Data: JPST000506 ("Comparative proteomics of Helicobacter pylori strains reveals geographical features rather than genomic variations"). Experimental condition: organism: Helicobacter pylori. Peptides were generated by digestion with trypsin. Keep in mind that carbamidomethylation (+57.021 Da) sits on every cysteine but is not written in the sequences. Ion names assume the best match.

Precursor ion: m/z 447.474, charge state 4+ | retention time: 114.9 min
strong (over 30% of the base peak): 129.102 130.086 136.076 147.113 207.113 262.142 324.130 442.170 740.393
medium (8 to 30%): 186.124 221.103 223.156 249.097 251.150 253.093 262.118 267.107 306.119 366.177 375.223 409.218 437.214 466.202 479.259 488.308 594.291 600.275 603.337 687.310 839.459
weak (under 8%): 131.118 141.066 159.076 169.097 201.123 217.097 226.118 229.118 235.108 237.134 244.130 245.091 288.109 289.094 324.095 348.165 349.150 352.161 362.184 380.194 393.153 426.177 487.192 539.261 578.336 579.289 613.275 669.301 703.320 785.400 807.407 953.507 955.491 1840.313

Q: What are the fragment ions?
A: 147.113 y1 +K, 262.142 y2 +D, 375.223 y3 +L, 488.308 y4 +L, 603.337 y5 +D, 740.393 y6 +H, 839.459 y7 +V, 953.507 y8 +N, 324.130 b3 +GEH, 437.214 b4 +L, 600.275 b5 +Y, 687.310 b6 +S, 129.102 y1-H2O, 130.086 y1-NH3, 244.130 y2-H2O, 362.184 y6-NH3²⁺, 306.119 b3-H2O, 669.301 b6-H2O, 466.202 b8-NH3²⁺, 159.076 a2, 409.218 a4, 201.123 DL-CO internal, 207.113 SF-CO internal, 217.097 SF-H2O internal, 223.156 HL-CO internal, 229.118 DL internal, 235.108 SF internal, 237.134 VH internal, 249.097 EH-H2O internal, 251.150 HL internal, 253.093 HD internal, 262.118 FN internal, 267.107 EH internal, 349.150 SFN internal, 352.161 VHD internal, 366.177 HDL internal, 380.194 EHL internal, 479.259 HDLL internal, 136.076 immonium Y

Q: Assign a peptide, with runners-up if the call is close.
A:
* GEHLYSFNVHDLLDK (99%)

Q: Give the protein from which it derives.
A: Fumarate reductase flavoprotein subunit (F7218_00440, A0A7K1NYS9, Helicobacter pylori), residues 689 to 703; it is shared, with other genes numbering 6.

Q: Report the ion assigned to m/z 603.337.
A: What appears at m/z 603.337 is y5, namely the last 5 residues (DLLDK), charge 1+.

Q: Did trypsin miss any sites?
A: Missed cleavages: none.

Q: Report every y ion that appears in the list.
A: y1, y2, y3, y4, y5, y6, y7 and y8.